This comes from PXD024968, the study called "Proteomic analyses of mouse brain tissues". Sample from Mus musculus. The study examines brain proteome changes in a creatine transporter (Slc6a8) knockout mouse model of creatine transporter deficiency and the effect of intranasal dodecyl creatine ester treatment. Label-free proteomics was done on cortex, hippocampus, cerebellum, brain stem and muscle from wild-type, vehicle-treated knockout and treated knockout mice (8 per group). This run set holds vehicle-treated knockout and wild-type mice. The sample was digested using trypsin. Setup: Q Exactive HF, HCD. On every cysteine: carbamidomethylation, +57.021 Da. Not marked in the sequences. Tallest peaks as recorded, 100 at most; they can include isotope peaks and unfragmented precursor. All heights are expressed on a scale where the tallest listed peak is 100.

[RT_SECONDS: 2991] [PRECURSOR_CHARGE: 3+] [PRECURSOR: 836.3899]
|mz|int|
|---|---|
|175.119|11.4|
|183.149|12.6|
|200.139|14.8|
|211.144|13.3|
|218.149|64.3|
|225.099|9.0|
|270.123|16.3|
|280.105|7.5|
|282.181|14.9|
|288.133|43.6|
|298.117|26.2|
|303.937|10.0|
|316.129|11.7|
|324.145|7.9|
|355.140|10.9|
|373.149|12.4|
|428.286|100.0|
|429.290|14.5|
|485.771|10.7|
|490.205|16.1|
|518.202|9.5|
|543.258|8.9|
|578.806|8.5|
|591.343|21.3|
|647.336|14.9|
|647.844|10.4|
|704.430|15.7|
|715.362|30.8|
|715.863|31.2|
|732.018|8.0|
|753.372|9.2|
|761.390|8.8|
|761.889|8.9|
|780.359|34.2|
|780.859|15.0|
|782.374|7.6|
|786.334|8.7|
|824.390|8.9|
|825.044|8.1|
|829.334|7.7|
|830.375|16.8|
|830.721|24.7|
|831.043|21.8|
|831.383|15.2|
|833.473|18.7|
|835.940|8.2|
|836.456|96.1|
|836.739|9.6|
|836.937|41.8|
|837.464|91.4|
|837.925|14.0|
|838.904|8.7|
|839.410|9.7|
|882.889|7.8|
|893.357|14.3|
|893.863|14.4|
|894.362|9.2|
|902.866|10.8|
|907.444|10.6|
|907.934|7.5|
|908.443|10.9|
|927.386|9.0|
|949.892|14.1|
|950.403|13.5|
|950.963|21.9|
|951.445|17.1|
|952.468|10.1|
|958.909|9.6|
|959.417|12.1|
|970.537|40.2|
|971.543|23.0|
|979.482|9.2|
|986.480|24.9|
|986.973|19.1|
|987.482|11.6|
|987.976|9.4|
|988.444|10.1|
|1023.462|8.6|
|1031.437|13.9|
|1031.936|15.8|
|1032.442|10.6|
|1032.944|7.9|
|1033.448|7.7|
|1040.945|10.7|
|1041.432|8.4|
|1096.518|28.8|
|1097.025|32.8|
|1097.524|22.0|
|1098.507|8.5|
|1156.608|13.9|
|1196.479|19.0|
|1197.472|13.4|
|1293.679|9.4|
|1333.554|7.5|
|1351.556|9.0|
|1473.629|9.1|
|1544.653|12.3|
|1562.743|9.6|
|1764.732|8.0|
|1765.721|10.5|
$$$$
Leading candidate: EWGYASHNGPDHWHELYPIAK
Conf.: confident
Monoisotopic mass: 2506.1454 Da; Intensity explained: 56%; From protein: Carbonic anhydrase 3 (Ca3, P16015); Taxon: Mus musculus; Order not fixed by the main ion series: E1-W2, P10-D11, P18-I19, A20-K21
Peak labels: 183.149 (internal PI-CO), 200.139 (y2-H2O), 211.144 (internal PI), 218.149 (y2), 225.099 (internal SH), 282.181 (internal PIA), 288.133 (a2), 298.117 (b2-H2O), 316.129 (b2), 324.145 (internal HW), 355.140 (b3-H2O), 373.149 (b3), 428.286 (y4), 429.290 (y4 isotope), 485.771 (y8 2+), 518.202 (b4-H2O), 543.258 (internal HELY), 578.806 (y9 2+), 591.343 (y5), 647.336 (y10 2+), 704.430 (y6), 753.372 (y12 2+), 829.334 (b14-NH3 2+), 830.375 (precursor-H2O 3+), 830.721 (precursor-NH3 3+), 833.473 (y7), 838.904 (y14 2+), 839.410 (y14 2+ isotope), 893.357 (b15-H2O 2+), 893.863 (b15-H2O 2+ isotope), 894.362 (b15-H2O 2+ 2nd isotope), 907.444 (y15 2+), 927.386 (b8-H2O), 949.892 (b16-H2O 2+), 950.963 (y16 2+), 958.909 (b16 2+), 959.417 (b16 2+ isotope), 970.537 (y8), 971.543 (y8 isotope), 986.480 (y17 2+), 1031.437 (b17-H2O 2+), 1031.936 (b17-H2O 2+ isotope), 1032.442 (b17-H2O 2+ 2nd isotope), 1032.944 (b17-H2O 2+ 3rd isotope), 1096.518 (y19 2+), 1097.025 (y19 2+ isotope), 1097.524 (y19 2+ 2nd isotope), 1156.608 (y9), 1196.479 (b11-H2O), 1197.472 (b11-H2O isotope), 1293.679 (y10), 1333.554 (b12-H2O), 1351.556 (b12), 1562.743 (y13)